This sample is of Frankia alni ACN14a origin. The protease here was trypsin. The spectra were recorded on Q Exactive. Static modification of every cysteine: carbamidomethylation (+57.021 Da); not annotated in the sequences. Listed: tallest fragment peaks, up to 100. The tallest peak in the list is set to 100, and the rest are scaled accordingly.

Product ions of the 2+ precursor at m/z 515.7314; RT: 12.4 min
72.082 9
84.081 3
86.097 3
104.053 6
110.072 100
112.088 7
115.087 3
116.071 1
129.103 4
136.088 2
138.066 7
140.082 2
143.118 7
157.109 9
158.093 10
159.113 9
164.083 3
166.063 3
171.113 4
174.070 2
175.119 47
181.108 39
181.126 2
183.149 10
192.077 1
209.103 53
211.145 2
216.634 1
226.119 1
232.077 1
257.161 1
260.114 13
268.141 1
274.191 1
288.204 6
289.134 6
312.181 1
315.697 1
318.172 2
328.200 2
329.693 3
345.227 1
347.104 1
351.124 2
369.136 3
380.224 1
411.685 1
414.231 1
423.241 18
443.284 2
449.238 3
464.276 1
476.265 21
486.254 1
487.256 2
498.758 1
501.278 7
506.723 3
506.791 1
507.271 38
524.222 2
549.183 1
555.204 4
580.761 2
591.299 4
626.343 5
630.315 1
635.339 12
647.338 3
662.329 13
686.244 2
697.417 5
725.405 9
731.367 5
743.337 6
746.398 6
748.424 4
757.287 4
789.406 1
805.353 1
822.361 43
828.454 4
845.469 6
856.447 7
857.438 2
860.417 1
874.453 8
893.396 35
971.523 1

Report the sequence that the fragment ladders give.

The neutral mass calculated from the precursor m/z 515.7314 and charge 2+ is 1029.448 Da.

y-ion ladder, read starting at the C-terminus, from H2O plus a proton (19.018):
y1 175.119: +156.101 = R
y2 274.191: +99.072 = V
y3 345.227: +71.036 = A
y4 476.265: +131.038 = M
y5 591.299: +115.034 = D
y6 662.329: +71.030 = A
y7 822.361: +160.032 = C(+57.02)
y8 893.396: +71.035 = A
Last y ion to whole peptide (MH+): 137.06 = H

Start at 1.007 (a proton) and follow the b series from the N-terminus:
b2 209.103: +208.096 = tentatively A + H, order unknown
b3 369.136: +160.033 = C(+57.02)
b(n) 555.204: +186.068 = tentatively W, or A + D, or E + G, order unknown
b(n) 686.244: +131.040 = M
b(n) 757.287: +71.043 = A
Gap from the last b ion to MH+ - H2O: 255.16 = tentatively R + V, order unknown

The peptide HACADMAVR is the match, with a theoretical mass of 1029.448 Da.

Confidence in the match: near certain
Annotation: 175.12 = y1, 274.19 = y2, 345.23 = y3, 476.27 = y4, 591.30 = y5, 662.33 = y6, 822.36 = y7, 411.69 = y7 2+, 893.40 = y8, 209.10 = b2, 369.14 = b3, 555.20 = b5, 686.24 = b6, 757.29 = b7, 157.11 = y1-H2O, 158.09 = y1-NH3, 257.16 = y2-NH3, 328.20 = y3-NH3, 805.35 = y7-NH3, 351.12 = b3-H2O, 181.11 = a2, 506.72 = p-H2O 2+, 143.12 = int AV-CO, 171.11 = int AV, 232.08 = int AC, 347.10 = int CAD, 72.08 = imm. V, 104.05 = imm. M, 110.07 = imm. H, 112.09 = imm. R-NH3